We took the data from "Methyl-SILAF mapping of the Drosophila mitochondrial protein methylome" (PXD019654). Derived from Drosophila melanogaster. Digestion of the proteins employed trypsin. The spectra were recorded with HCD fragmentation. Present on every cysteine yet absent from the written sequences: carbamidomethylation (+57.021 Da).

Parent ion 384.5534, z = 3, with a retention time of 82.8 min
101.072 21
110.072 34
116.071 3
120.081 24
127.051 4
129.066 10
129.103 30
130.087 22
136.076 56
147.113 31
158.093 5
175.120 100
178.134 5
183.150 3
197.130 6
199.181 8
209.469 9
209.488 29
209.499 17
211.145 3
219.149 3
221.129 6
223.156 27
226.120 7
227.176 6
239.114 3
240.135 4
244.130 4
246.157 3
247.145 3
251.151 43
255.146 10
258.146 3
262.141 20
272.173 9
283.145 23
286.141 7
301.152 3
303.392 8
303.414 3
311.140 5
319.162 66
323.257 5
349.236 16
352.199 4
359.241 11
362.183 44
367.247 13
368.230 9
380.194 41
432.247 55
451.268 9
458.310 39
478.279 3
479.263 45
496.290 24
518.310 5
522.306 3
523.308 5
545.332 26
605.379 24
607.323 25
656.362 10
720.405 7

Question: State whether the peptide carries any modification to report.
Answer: Nope.

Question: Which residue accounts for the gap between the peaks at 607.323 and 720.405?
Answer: Difference 113.082, in line with leucine or isoleucine (L/I) (residue mass 113.084).

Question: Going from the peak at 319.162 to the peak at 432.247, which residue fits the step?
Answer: The residue mass of leucine or isoleucine (L/I) is 113.084, which matches the gap of 113.085.

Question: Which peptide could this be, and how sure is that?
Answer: HIEVQLLGDK (prob. 99%)

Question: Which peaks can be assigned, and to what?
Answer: 101.072 immonium Q; 110.072 immonium H; 129.103 y1-H2O; 130.087 y1-NH3; 147.113 y1; 199.181 LL-CO internal; 223.156 a2; 227.176 LL internal; 240.135 b4++; 244.130 y2-H2O; 251.151 b2; 262.141 y2; 286.141 LGD internal; 301.152 y3-H2O; 319.162 y3; 352.199 a3; 362.183 b3-H2O; 380.194 b3; 432.247 y4; 451.268 a4; 479.263 b4; 545.332 y5; 607.323 b5; 656.362 y6-NH3; 720.405 b6

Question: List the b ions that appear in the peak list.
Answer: b2, b3, b4, b5 and b6.

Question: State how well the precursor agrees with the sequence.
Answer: Theoretical m/z 384.5522; mass error +3.2 ppm.